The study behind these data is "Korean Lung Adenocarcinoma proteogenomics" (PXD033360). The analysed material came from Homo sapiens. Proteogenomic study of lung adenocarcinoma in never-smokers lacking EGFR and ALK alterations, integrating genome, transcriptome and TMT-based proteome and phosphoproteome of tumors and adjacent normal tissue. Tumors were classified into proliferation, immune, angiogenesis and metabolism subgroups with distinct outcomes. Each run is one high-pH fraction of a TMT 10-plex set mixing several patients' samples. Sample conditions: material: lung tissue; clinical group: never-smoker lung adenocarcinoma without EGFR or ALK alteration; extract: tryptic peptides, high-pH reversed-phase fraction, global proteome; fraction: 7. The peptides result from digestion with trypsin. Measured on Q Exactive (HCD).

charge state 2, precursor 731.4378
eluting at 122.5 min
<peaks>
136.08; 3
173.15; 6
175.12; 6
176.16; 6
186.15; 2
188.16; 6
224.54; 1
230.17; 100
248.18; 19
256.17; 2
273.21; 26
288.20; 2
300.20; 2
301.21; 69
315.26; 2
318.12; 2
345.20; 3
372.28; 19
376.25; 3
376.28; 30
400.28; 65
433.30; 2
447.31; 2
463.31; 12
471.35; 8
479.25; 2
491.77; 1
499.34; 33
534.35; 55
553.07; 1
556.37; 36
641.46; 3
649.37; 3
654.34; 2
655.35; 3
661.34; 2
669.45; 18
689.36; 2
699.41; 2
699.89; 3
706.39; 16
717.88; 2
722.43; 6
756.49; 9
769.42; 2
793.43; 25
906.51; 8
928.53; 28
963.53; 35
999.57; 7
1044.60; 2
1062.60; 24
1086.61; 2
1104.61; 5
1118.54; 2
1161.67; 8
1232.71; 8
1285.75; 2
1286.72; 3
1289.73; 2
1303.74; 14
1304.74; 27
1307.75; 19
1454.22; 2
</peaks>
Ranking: {"[+229.1629]-AVVGLSGDASK[+229.1629]": "99%"}
Chemical formula: C58[13C]8H114N14[15N]2O20
Calculated monoisotopic mass: 1460.8604 Da
Mass error: +0.4 ppm
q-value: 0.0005
Protein match: Vacuolar protein sorting-associated protein 8 homolog (VPS8, Q8N3P4)
Protein positions: 530-540
Species: Homo sapiens
Precursor neutral mass: 1460.861 Da
Annotation:
- 230.17: intact tag
- 256.17: int(VVG)
- 273.21: a1
- 301.21: b1
- 372.28: a2
- 376.28: y1
- 400.28: b2
- 463.31: y2
- 471.35: a3
- 499.34: b3
- 534.35: y3
- 556.37: b4
- 641.46: a5
- 649.37: y4
- 669.45: b5
- 706.39: y5
- 722.43: prec-H2O^2+
- 756.49: b6
- 793.43: y6
- 906.51: y7
- 928.53: b8
- 963.53: y8
- 999.57: b9
- 1044.60: y9-H2O
- 1062.60: y9
- 1086.61: b10
- 1161.67: y10